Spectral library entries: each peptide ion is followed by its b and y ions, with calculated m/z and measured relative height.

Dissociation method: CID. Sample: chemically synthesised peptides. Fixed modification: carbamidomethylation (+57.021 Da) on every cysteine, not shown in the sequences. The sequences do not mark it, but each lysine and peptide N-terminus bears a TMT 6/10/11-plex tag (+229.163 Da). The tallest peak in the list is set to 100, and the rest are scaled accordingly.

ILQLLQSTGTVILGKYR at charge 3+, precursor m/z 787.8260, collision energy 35
mz:338.182 ab:6 [y(2)];
mz:343.254 ab:37 [b(1)];
mz:376.734 ab:12 [y(4)++];
mz:433.276 ab:7 [y(5)++];
mz:456.338 ab:31 [b(2)];
mz:489.819 ab:17 [y(6)++];
mz:539.353 ab:11 [y(7)++];
mz:584.397 ab:74 [b(3)];
mz:589.877 ab:10 [y(8)++];
mz:618.387 ab:27 [y(9)++];
mz:668.911 ab:19 [y(10)++];
mz:695.440 ab:9 [y(3)];
mz:697.481 ab:100 [b(4)];
mz:712.427 ab:53 [y(11)++];
mz:752.462 ab:65 [y(4)];
mz:776.456 ab:47 [y(12)++];
mz:810.565 ab:66 [b(5)];
mz:832.998 ab:43 [y(13)++];
mz:865.546 ab:47 [y(5)];
mz:889.541 ab:54 [y(14)++];
mz:938.624 ab:47 [b(6)];
mz:953.570 ab:30 [y(15)++];
mz:978.630 ab:47 [y(6)];
mz:1010.112 ab:73 [y(16)++];
mz:1012.648 ab:15 [b(15)++];
mz:1025.656 ab:18 [b(7)];
mz:1077.698 ab:22 [y(7)];
mz:1094.179 ab:33 [b(16)++];
mz:1126.703 ab:8 [b(8)];
mz:1178.746 ab:10 [y(8)];
mz:1183.725 ab:4 [b(9)];
mz:1235.767 ab:27 [y(9)];
mz:1284.772 ab:6 [b(10)];
mz:1336.815 ab:17 [y(10)];
mz:1383.841 ab:4 [b(11)];
mz:1423.847 ab:20 [y(11)];
mz:1496.925 ab:5 [b(12)];
mz:1551.906 ab:7 [y(12)];
mz:1610.009 ab:3 [b(13)];
mz:1664.990 ab:4 [y(13)];
mz:1667.031 ab:1 [b(14)];
mz:1778.074 ab:1 [y(14)]